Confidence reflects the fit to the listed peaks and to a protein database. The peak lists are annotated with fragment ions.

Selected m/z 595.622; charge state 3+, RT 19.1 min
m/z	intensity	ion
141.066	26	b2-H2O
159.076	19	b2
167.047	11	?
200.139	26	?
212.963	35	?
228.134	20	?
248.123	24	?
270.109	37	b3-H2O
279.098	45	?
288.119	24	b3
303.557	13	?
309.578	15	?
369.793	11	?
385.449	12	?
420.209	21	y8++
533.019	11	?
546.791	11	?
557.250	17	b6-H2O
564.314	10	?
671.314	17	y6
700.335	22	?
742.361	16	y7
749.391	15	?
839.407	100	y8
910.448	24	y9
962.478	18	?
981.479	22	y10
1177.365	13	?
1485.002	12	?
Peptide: GTEVTSQTAAPASQGSHR
Confidence: high, 90%
Molecular formula: C71H117N25O29 | Cleavages seen: 7 of 17 | From protein: Serine/threonine-protein kinase LMTK2 (LMTK2, A0A3Q1MLK5) | Residues: 1075-1092 | Organism: Bos taurus | Measured neutral mass: 1783.844 Da

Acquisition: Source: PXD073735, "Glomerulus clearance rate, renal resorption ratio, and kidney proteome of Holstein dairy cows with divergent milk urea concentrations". Material from Bos taurus was analysed. Conditions of this sample: strain: German Holstein; material: kidney cortex and medulla; medium: total mixed ration, 15% crude protein. Proteins were proteolysed with trypsin. For these measurements the instrument was Q Exactive HF.